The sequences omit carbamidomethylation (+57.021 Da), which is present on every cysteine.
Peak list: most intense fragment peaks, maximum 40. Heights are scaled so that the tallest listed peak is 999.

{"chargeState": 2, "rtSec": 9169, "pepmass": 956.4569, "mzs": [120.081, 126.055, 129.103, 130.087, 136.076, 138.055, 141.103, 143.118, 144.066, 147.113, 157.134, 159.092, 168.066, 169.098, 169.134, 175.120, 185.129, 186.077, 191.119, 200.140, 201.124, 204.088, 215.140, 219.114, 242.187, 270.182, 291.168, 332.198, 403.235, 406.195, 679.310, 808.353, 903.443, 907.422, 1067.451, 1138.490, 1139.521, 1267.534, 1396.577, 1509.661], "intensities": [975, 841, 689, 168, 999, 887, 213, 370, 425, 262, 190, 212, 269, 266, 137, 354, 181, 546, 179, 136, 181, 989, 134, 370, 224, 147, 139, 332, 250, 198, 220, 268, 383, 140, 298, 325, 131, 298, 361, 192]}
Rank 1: FALALEEACVECIDSGK (prob. 0.99)
Mods: only the fixed ones
Calculated mass: 1910.8754 Da
Precursor error: +12.5 ppm
Matched intensity: 41%
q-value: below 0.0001
Precursor neutral mass: 1910.899 Da
Residues the ladder does not order: F1-A2, C12-I13, S15-G16
What each peak is:
120.08	imm. F
129.10	y1-H2O
130.09	y1-NH3
147.11	y1
191.12	a2
219.11	b2
291.17	y3
332.20	b3
403.24	b4
406.20	y4
679.31	y6
808.35	y7
907.42	y8
1067.45	y9
1138.49	y10
1267.53	y11
1396.58	y12
1509.66	y13

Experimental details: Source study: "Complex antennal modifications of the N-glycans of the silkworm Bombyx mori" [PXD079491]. Material from Bombyx mori was analysed. Sample conditions: extract: HILIC glycopeptide enrichment, trypsin in-solution digest. Proteins were subjected to digestion with trypsin. How were the spectra acquired? On Q Exactive HF, using HCD.